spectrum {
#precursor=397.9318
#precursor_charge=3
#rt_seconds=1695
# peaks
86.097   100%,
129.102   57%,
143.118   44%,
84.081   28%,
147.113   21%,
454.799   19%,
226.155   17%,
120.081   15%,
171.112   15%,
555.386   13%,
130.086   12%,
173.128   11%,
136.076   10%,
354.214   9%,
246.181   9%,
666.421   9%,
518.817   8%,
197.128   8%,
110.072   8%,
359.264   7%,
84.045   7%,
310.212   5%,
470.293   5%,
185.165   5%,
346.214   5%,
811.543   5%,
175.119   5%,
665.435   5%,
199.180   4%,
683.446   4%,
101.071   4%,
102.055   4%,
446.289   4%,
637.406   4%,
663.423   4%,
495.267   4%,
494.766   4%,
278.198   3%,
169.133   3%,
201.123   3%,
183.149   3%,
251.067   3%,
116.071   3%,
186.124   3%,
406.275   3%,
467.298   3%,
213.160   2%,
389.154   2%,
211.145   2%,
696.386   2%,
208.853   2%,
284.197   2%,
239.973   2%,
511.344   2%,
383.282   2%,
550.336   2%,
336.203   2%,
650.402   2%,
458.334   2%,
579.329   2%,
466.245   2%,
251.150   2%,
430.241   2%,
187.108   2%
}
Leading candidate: GLLPKQPVIVK - 99%
Mods: none; Formula: C57H102N14O13; Calculated mass: 1190.7751 Da; Precursor error: -1.3 ppm; Explained intensity: 78%; Bond coverage: 9 of 10; Observed mass: 1190.774 Da
Assignments: 84.05 -> imm(Q-NH3); 84.08 -> imm(K-NH3); 86.10 -> imm(L/I); 101.07 -> imm(Q); 129.10 -> y1-H2O; 130.09 -> y1-NH3; 143.12 -> a2; 147.11 -> y1; 169.13 -> int(PV-CO); 171.11 -> b2; 183.15 -> int(LP-CO); 185.17 -> int(VI-CO); 197.13 -> int(PV); 211.15 -> int(LP); 213.16 -> int(VI); 226.16 -> int(PK); 246.18 -> y2; 278.20 -> y5^2+; 284.20 -> b3; 310.21 -> int(PVI); 354.21 -> int(PKQ); 359.26 -> y3; 406.28 -> y7^2+; 446.29 -> y8-NH3^2+; 454.80 -> y8^2+; 458.33 -> y4; 467.30 -> int(LPKQ); 511.34 -> y9^2+; 550.34 -> int(PKQPV); 555.39 -> y5; 637.41 -> b6; 663.42 -> int(PKQPVI); 666.42 -> y6-NH3; 683.45 -> y6; 811.54 -> y7

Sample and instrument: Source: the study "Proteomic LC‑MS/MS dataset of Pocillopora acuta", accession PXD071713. The specimen is from Pocillopora acuta. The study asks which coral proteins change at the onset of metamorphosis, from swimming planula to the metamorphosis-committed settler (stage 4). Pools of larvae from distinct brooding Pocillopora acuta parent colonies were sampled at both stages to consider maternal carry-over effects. Sample conditions: material: whole larvae (pool of 10); time: planula larva. For digestion, trypsin was used. Instrument used: Q Exactive HF. Fragmentation used: HCD.